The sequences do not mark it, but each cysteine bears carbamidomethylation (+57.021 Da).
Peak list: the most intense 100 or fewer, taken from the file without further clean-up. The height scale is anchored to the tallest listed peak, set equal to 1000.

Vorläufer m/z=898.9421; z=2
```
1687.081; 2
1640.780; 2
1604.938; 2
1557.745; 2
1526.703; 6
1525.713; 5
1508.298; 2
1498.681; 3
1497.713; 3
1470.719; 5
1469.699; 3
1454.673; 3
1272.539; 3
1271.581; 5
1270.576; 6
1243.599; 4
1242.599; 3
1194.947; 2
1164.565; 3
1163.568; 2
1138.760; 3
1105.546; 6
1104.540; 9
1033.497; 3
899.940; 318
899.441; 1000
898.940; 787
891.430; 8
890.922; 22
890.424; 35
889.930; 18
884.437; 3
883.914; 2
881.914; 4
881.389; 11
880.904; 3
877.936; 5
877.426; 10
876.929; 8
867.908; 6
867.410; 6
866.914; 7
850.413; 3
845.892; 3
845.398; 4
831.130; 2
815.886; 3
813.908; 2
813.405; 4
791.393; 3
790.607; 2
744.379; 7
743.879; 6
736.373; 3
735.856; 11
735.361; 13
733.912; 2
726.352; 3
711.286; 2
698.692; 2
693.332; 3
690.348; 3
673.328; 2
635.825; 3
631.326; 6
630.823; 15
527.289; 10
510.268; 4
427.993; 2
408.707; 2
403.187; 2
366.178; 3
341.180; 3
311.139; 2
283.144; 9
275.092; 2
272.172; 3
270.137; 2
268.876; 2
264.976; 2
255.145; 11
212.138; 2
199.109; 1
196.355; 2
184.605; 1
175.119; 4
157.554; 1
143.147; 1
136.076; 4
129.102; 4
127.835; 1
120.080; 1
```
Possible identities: {"YFPERAGNATYPSAPR": "almost certain, 99%"}
Modifications: none | Calculated mass: 1795.8642 Da | Precursor error: +3.0 ppm | Share of listed intensity explained: 93% | Bonds covered: 10 of 15 | Residues whose order the peaks leave open: Y1-F2, P3-E4, G7-A9, P12-S13
Matched peaks:
| m/z | ion |
|---|---|
| 120.080 | imm(F) |
| 136.076 | imm(Y) |
| 175.119 | y1 |
| 255.145 | y2-NH3 |
| 272.172 | y2 |
| 283.144 | a2 |
| 311.139 | b2 |
| 510.268 | y5-NH3 |
| 527.289 | y5 |
| 630.823 | y12²⁺ |
| 631.326 | y12²⁺ iso1 |
| 673.328 | y6-NH3 |
| 690.348 | y6 |
| 693.332 | b5 |
| 735.361 | y14-NH3²⁺ |
| 735.856 | y14-NH3²⁺ iso1 |
| 743.879 | y14²⁺ |
| 744.379 | y14²⁺ iso1 |
| 791.393 | y7 |
| 845.398 | y8-NH3 |
| 889.930 | parent-H2O²⁺ |
| 890.424 | parent-NH3²⁺ |
| 890.922 | parent-NH3²⁺ iso1 |
| 891.430 | parent-NH3²⁺ iso2 |
| 898.940 | parent²⁺ |
| 899.441 | parent²⁺ iso1 |
| 899.940 | parent²⁺ iso2 |
| 1033.497 | y10 |
| 1104.540 | y11 |
| 1105.546 | y11 iso1 |
| 1243.599 | y12-NH3 |
| 1270.576 | b11 |
| 1271.581 | b11 iso1 |
| 1454.673 | b13 |
| 1469.699 | y14-NH3 |
| 1497.713 | a14 |
| 1525.713 | b14 |

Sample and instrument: Sample conditions: run type: standard. Fragmentation method: HCD. Sample: chemically synthesised peptides.